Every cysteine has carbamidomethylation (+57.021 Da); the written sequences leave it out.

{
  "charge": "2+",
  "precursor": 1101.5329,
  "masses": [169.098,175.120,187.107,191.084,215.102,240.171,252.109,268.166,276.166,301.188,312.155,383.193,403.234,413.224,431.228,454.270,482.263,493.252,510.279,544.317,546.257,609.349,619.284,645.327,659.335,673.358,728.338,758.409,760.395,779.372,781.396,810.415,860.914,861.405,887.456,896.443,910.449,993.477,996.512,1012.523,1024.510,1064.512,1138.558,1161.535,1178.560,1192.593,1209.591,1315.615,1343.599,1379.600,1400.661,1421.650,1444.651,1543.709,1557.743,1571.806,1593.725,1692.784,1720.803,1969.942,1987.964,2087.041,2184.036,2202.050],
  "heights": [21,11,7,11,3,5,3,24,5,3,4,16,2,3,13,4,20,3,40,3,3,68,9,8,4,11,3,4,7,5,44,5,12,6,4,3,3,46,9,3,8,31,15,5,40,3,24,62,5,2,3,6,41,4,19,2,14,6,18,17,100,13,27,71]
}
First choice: DVPAVYLEHNAPDGDVPHTR, probability 99%
Modified residues: none
Molecular formula: C96H144N28O32
Monoisotopic mass: 2201.0501 Da
Matched intensity: 89%
Cleavages seen: 17 of 19
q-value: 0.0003
Species: Streptomyces rimosus
Observed mass: 2201.051 Da
Order taken from the database: P12-D13, G14-D15
Fragment matches:
175.120,y1
276.166,y2
413.224,y3
510.279,y4
609.349,y5
781.396,y7
993.477,y9
1064.512,y10
1178.560,y11
1315.615,y12
1444.651,y13
1557.743,y14
779.372,y14^2
1720.803,y15
860.914,y15^2
910.449,y16^2
1987.964,y18
2087.041,y19
215.102,b2
312.155,b3
383.193,b4
482.263,b5
645.327,b6
758.409,b7
887.456,b8
1024.510,b9
1138.558,b10
1209.591,b11
1421.650,b13
1593.725,b15
1692.784,b16
493.252,y4-NH3
1161.535,y11-NH3
1969.942,y18-H2O
187.107,a2
454.270,a5
996.512,a9
2202.050,prec
169.098,int PA
252.109,int HN
268.166,int VPA
431.228,int PAVY
544.317,int PAVYL
673.358,int PAVYLE

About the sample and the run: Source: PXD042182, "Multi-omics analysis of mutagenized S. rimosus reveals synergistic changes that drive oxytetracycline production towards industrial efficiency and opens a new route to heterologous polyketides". Biological source: Streptomyces rimosus subsp. rimosus. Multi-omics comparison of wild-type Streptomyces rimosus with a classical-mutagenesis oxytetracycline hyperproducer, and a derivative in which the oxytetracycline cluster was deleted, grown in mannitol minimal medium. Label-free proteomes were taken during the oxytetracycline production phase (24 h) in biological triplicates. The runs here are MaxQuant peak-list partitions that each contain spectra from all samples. The digest was prepared with trypsin. Mass spectrometer: Q Exactive HF. Where isotope peaks gave a fragment's charge, it was converted to its singly charged m/z.